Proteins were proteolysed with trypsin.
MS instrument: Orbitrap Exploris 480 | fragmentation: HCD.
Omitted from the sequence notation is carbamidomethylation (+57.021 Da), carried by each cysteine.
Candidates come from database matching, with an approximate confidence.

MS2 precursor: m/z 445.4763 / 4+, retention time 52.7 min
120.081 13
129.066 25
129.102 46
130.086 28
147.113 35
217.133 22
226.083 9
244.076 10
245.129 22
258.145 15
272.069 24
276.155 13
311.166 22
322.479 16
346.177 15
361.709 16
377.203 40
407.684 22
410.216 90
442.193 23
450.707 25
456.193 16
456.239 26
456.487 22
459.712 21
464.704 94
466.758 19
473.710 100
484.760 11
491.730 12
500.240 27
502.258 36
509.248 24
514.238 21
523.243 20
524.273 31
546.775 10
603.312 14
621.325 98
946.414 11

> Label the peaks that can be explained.
120.081 -> imm F, 129.102 -> y(1)-H2O, 130.086 -> y(1)-NH3, 147.113 -> y(1), 217.133 -> PF-CO internal, 226.083 -> b(2)-H2O, 245.129 -> PF internal, 258.145 -> y(2)-H2O, 276.155 -> y(2), 311.166 -> y(5)++, 346.177 -> PFT internal, 377.203 -> y(3), 407.684 -> b(7)-H2O++, 464.704 -> b(8)-H2O++, 473.710 -> b(8)++, 514.238 -> b(9)-H2O++, 523.243 -> b(9)++, 524.273 -> y(4), 603.312 -> y(5)-H2O, 621.325 -> y(5), 946.414 -> b(8)

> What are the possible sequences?
  ENSLHHNNVLPFTEK (prob. 99%)